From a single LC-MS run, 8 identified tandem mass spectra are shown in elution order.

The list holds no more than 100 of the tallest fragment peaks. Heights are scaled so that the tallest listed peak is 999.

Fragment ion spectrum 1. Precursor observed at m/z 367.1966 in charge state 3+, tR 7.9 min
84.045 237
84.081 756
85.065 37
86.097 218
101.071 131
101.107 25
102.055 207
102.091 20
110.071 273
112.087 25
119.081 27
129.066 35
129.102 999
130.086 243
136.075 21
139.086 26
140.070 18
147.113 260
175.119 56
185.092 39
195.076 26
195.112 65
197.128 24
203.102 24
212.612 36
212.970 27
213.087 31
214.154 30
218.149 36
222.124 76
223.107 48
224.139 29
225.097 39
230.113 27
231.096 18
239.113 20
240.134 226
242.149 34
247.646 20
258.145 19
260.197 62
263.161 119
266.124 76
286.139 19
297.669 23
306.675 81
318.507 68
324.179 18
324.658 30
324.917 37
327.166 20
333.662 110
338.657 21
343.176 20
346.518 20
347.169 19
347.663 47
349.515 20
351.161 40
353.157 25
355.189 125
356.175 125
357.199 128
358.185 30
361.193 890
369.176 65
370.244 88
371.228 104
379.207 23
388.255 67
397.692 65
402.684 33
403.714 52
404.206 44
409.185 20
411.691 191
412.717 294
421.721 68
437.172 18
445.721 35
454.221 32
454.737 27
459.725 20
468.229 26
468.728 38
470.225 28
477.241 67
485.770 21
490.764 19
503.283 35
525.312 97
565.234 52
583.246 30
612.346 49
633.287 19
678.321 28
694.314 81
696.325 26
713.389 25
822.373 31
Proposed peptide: EKETSHQLK
How sure: 0.99
Lower-ranked matches: none
Peak annotations:
ion	m/z
y1	147.113
y2	260.197
y3	388.255
y4	525.312
y4^2	263.161
y5	612.346
y5^2	306.675
y6	713.389
y6^2	357.199
y7^2	421.721
y8^2	485.770
y8^3	324.179
b2	258.145
b8^2	477.241
y1-H2O	129.102
y1-NH3	130.086
y3-H2O	370.244
y3-NH3	371.228
y5-H2O^2	297.669
y7-H2O^2	412.717
b2-H2O	240.134
b3-H2O	369.176
b3-H2O^2	185.092
b4-H2O	470.225
b6-H2O	694.314
b6-H2O^2	347.663
b7-H2O	822.373
b7-H2O^2	411.691
b8-H2O^2	468.229
b8-NH3^2	468.728
a1	102.055
p-H2O^3	361.193
int ET-CO	203.102
int ET-H2O	213.087
int QL-CO	214.154
int SH	225.097
int ET	231.096
int QL	242.149
int HQ	266.124
int SHQ	353.157
int HQL	379.207
imm. E-H2O	84.045
imm. K-NH3	84.081
imm. L/I	86.097
imm. Q	101.071
imm. K	101.107
imm. H	110.071

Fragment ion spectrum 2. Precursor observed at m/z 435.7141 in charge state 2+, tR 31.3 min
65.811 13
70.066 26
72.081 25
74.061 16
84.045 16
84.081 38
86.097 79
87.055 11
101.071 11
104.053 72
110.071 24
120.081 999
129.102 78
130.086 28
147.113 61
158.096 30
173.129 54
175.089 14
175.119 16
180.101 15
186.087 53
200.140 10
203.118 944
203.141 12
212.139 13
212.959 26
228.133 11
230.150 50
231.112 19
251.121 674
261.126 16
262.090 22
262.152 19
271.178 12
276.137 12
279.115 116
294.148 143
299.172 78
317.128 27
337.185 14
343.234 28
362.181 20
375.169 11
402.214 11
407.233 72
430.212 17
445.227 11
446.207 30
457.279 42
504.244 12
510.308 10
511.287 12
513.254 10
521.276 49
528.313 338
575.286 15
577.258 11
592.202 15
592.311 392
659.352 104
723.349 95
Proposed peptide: FMANLM(ox)K
How sure: 0.99
Lower-ranked matches: none
Peak annotations:
ion	m/z
y1	147.113
y2	294.148
y3	407.233
y4	521.276
y5	592.311
y6	723.349
y6^2	362.181
b2	279.115
y1-H2O	129.102
y1-NH3	130.086
y2-CH4SO	230.150
y2-H2O	276.137
y3-CH4SO	343.234
y4-CH4SO	457.279
y4-NH3	504.244
y5-CH4SO	528.313
y5-NH3	575.286
y6-CH4SO	659.352
a2	251.121
int AN	186.087
int NL-CO	200.140
int NL	228.133
int LM(ox)	261.126
int ANL	299.172
int MAN	317.128
int NLM(ox)	375.169
int MANL	430.212
int ANLM(ox)	446.207
imm. K-NH3	84.081
imm. L/I	86.097
imm. N	87.055
imm. M	104.053
imm. F	120.081

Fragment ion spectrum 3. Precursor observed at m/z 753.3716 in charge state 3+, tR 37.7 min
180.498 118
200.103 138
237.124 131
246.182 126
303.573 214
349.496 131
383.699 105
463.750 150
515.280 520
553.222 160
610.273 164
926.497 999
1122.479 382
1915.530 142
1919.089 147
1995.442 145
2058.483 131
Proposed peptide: AQEEAPHSSGQPLPGTGVPGDVK
How sure: 0.90
Lower-ranked matches: none
Peak annotations:
ion	m/z
y2	246.182
y5	515.280
y10	926.497
y10^2	463.750
b2	200.103
b11	1122.479
b12^2	610.273
b11-NH3^2	553.222

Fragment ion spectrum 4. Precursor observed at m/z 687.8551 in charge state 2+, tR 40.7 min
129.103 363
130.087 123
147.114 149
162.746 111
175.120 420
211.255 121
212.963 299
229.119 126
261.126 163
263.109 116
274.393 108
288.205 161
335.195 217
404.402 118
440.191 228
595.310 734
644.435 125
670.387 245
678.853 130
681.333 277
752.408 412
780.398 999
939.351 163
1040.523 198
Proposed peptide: (pyro)-QRGDQLVPYSTK
How sure: 0.90
Lower-ranked matches: none
Peak annotations:
ion	m/z
y1	147.114
y3	335.195
y5	595.310
b4	440.191
b6	681.333
b7	780.398
b9	1040.523
y1-H2O	129.103
y1-NH3	130.087
a7	752.408
p-H2O^2	678.853
int PY	261.126

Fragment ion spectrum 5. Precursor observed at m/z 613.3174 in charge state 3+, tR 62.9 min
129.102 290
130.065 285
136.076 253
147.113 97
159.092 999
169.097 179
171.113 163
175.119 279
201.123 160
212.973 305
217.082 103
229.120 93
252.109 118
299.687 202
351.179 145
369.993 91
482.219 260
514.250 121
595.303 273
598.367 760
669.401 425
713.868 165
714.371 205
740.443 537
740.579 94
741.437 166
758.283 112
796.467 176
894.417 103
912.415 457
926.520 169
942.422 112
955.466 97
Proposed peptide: HNVMISTEWAAPNVLR
How sure: 0.99
Lower-ranked matches: none
Peak annotations:
ion	m/z
y1	175.119
y5	598.367
y5^2	299.687
y6	669.401
y7	740.443
y8	926.520
b2	252.109
b3	351.179
b4	482.219
b5	595.303
b8	912.415
b8-H2O	894.417
int AP	169.097
int IS	201.123
imm. W	159.092

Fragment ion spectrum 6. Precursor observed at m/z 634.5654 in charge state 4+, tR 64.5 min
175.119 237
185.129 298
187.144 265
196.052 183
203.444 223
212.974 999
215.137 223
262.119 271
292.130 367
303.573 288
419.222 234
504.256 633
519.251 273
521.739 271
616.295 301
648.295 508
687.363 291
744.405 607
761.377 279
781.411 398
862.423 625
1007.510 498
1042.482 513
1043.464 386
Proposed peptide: ALDREEQAEYQLQVTLETENR
How sure: 0.90
Lower-ranked matches: none
Peak annotations:
ion	m/z
y1	175.119
y4	519.251
y5	648.295
y6	761.377
y7	862.423
b2	185.129
b9	1042.482
b9^2	521.739

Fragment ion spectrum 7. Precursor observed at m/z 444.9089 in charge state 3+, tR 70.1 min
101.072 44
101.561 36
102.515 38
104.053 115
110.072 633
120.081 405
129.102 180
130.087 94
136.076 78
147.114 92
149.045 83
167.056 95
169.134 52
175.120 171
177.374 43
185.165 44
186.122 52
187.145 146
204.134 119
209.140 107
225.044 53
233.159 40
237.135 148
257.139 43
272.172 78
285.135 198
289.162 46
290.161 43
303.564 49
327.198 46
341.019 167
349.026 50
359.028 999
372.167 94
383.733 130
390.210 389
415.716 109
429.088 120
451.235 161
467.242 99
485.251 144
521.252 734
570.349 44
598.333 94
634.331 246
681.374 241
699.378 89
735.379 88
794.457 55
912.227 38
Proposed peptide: HFSLLTIMTNR
How sure: 0.99
Lower-ranked matches: none
Peak annotations:
ion	m/z
y1	175.120
y2	289.162
y3	390.210
y4	521.252
y5	634.331
y6	735.379
b2	285.135
b3	372.167
b4	485.251
b5	598.333
b6	699.378
b4-H2O	467.242
b6-H2O	681.374
b7-H2O	794.457
a2	257.139
imm. M	104.053
imm. H	110.072
imm. F	120.081

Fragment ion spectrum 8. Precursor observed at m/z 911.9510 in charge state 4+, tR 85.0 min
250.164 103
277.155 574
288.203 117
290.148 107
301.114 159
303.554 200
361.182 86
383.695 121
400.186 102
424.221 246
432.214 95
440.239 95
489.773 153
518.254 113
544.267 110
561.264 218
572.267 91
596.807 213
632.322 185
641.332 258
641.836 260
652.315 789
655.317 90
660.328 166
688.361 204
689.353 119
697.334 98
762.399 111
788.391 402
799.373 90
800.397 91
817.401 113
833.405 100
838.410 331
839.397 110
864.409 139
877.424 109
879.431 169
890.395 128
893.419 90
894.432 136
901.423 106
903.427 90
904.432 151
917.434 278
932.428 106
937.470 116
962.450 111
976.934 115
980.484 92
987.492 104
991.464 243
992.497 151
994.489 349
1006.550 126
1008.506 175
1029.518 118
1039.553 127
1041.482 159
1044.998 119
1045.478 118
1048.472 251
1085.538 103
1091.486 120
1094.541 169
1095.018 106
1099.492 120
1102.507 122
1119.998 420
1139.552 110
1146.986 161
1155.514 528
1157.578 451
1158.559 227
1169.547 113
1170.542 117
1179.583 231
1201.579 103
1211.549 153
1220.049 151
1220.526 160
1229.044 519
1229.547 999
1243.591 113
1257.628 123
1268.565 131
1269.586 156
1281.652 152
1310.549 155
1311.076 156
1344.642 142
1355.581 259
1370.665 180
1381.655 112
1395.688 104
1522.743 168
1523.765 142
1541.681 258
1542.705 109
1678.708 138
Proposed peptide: GENVATTEVADTVGLVDFVEEVNVYGVSVPGHEGR
How sure: 0.99
Lower-ranked matches: none
Peak annotations:
ion	m/z
y3	361.182
y6	652.315
y8	838.410
y9	937.470
y10	994.489
y11	1157.578
y13	1370.665
y16^2	864.409
y18^2	987.492
y19^2	1044.998
y20^2	1094.541
y22^2	1179.583
b3	301.114
b4	400.186
b6	572.267
b9	901.423
b14	1344.642
y11-H2O	1139.552
y20-H2O^2	1085.538
b7-H2O	655.317
b12-H2O	1170.542
b13-H2O	1269.586
a6	544.267
Probable second peptide in the scan: IYFAGTETATHWSGYMEGAVEAGER [z=3] - b2 277.155, b3 424.221, y5 561.264, y6 660.328, y8 788.391, y9 917.434, y10 1048.472, y13 1355.581

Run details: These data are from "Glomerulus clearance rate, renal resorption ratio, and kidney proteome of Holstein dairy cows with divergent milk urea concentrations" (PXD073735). The material is from Bos taurus. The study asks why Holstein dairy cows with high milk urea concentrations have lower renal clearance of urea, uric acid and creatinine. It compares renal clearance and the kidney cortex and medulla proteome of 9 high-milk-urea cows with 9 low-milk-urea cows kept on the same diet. Conditions of this sample: strain: German Holstein; material: kidney cortex and medulla; medium: total mixed ration, 15% crude protein. Proteins were cut into peptides with trypsin. What were the spectra measured on? Q Exactive HF.